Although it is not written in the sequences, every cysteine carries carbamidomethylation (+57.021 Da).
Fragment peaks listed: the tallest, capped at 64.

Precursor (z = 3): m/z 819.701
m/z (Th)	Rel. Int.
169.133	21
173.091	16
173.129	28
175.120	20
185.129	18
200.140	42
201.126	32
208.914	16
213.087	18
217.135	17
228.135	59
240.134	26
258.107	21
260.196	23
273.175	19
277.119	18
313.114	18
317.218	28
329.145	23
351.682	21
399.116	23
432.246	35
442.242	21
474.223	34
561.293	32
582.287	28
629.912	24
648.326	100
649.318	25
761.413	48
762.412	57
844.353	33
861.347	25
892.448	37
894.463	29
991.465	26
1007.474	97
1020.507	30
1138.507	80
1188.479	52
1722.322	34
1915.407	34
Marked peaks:
173.129	internal SL-CO
200.140	a2
201.126	internal SL
228.135	b2
258.107	internal GEA
260.196	y2
277.119	internal FE
317.218	y3
432.246	y4
561.293	y5
648.326	y6
761.413	y7
844.353	b8-NH3
892.448	y8
1007.474	y9
1138.507	y10
1188.479	b11-H2O
Possible identities:
  NLDNGEAFEESLMDMLSEDGLK 90%
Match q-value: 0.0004
Order not fixed by the main ion series: N1-L2, D3-L12, L21-K22

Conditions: The proteins were cleaved with trypsin. Fragmentation | HCD.